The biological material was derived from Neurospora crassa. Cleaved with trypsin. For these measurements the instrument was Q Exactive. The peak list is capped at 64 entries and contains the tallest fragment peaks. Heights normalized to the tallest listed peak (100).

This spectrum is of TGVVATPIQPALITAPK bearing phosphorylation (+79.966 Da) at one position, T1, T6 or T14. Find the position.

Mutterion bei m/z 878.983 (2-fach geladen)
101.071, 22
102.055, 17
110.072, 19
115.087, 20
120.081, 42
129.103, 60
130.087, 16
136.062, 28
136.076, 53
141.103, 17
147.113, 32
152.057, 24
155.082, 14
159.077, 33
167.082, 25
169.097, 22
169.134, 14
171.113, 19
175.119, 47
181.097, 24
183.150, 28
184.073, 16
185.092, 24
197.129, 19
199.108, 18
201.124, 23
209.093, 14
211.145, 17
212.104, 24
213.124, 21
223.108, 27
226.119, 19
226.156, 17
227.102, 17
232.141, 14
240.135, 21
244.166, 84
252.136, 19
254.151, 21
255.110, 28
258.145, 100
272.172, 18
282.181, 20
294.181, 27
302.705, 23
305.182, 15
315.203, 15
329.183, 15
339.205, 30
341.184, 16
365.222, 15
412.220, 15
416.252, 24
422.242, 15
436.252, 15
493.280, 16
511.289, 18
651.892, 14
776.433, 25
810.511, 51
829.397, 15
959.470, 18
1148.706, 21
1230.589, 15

The assignment to T6 agrees with b2+ at 159.077 and b3+ at 258.145, while the assignment to T1 does not. The modification must be on T6, not on T14, to fit y4+ at 416.252, y8+ at 810.511 and y11+ at 1148.706. Modification site T6, peptide TGVVAT[Phospho]PIQPALITAPK.

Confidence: 0.99
Fragment matches: b3+ (258.145), y2+ (244.166), y1-H2O+ (129.103), y8+ (810.511), b2+ (159.077), y1+ (147.113), b4-H2O+ (339.205), y4+ (416.252), imm. Q (101.071), y11+ (1148.706), b3-H2O+ (240.135), internal PAL (282.181), b6-H3PO4+ (511.289), y2-H2O+ (226.156), y1-NH3+ (130.087), y3+ (315.203), y13-H3PO4++ (651.892)